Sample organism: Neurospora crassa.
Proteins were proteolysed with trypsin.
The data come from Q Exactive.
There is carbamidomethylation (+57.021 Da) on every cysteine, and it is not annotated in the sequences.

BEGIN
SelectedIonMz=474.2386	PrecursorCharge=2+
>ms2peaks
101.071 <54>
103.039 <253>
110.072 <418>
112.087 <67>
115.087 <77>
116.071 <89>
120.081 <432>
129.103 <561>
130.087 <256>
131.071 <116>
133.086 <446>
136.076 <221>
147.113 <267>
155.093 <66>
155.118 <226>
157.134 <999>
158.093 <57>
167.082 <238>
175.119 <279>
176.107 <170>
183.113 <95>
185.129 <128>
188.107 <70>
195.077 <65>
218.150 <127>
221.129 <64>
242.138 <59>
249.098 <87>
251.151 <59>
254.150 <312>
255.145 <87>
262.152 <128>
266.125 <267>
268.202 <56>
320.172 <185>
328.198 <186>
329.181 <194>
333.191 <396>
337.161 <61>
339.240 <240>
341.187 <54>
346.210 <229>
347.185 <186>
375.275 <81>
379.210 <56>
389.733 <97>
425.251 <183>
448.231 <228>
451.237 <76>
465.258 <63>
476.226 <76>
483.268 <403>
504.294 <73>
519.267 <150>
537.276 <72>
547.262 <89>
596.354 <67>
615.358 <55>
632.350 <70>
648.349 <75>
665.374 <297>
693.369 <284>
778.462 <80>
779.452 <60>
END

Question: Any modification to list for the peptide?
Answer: Yes. What should be reported: phosphorylation on S3.

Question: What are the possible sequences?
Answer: AIS[Phospho]IHQAK
Confidence: 0.99

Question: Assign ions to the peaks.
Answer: imm Q at 101.071, imm H at 110.072, y1-H2O at 129.103, y1-NH3 at 130.087, y1 at 147.113, a2 at 157.134, b2 at 185.129, y2 at 218.150, y4++ at 242.138, int IH at 251.151, b3-H3PO4 at 254.150, int HQ at 266.125, y3-H2O at 328.198, y3-NH3 at 329.181, y6-H3PO4++ at 333.191, int HQA at 337.161, y3 at 346.210, int IHQ at 379.210, y7-H3PO4++ at 389.733, prec-H3PO4++ at 425.251, y4-H2O at 465.258, y4 at 483.268, b5-H3PO4 at 504.294, y5 at 596.354, b6-H3PO4 at 632.350, y6-H3PO4 at 665.374, y7-H3PO4 at 778.462

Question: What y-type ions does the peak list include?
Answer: y1, y2, y3, y4 and y5.

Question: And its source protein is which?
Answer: asparagine synthase (glutamine-hydrolyzing) (NCU04303, Q1K728), residues 568 to 575.